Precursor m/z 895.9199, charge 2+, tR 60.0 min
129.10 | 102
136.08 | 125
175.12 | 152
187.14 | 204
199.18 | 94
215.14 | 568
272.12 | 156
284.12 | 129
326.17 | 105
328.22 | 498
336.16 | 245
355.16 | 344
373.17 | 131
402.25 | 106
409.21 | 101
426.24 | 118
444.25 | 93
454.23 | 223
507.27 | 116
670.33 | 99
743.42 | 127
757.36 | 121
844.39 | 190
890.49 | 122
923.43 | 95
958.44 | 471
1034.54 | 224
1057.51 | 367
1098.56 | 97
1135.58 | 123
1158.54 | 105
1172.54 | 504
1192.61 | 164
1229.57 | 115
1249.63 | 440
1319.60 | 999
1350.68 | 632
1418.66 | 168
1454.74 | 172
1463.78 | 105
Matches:
* AGE(+14.02)TVFDVNSSYGFQR, probability 0.85
* something else, probability 0.15
Modifications: methylation on E3; Intensity explained: 46%; Precursor neutral mass: 1789.825 Da; Residues whose order the peaks leave open: A1-E3, G13-Q15
Fragment annotation: 136.08 is Imm-Y, 175.12 is y1, 272.12 is b3, 355.16 is b4-18, 373.17 is b4, 454.23 is b5-18, 507.27 is y4, 670.33 is y5, 757.36 is y6, 844.39 is y7, 958.44 is y8, 1057.51 is y9, 1172.54 is y10, 1319.60 is y11, 1418.66 is y12

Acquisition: The sample was sourced from Maribacter sp. MAR_2009_72. Digested with trypsin. Note that the data were acquired on Q Exactive HF with HCD fragmentation.